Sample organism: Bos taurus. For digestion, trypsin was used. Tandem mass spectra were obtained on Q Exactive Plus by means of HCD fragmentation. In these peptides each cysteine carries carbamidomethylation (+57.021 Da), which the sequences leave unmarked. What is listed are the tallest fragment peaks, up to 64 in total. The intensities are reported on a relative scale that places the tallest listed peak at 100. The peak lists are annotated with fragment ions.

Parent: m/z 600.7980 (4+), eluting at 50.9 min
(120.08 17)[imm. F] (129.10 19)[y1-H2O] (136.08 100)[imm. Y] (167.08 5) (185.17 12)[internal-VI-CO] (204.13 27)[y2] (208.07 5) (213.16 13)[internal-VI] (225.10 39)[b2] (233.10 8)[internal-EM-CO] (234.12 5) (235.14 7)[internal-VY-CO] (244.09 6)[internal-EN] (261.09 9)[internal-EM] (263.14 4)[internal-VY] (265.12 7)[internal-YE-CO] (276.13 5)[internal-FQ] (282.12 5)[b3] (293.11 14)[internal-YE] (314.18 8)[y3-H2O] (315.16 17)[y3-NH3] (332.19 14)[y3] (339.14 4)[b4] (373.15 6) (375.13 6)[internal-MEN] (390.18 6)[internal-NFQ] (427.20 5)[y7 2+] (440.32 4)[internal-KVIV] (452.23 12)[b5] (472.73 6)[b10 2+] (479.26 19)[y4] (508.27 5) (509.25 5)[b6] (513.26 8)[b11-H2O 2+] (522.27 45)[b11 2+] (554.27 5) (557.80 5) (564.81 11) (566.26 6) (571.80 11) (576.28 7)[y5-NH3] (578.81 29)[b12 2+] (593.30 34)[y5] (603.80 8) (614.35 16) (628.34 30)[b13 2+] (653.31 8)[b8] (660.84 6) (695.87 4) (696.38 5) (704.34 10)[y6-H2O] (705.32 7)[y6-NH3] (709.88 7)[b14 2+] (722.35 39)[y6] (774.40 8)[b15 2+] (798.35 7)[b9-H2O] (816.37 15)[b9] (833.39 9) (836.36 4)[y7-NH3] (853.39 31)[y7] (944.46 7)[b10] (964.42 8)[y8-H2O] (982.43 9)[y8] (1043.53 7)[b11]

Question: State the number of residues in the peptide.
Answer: 22 amino acid residues.

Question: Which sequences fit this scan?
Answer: SHGGLGGSYKVIVYEMENFQGK [very high]

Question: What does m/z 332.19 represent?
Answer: m/z 332.19 is labelled y3, which refers to the last 3 residues (QGK), charge 1+.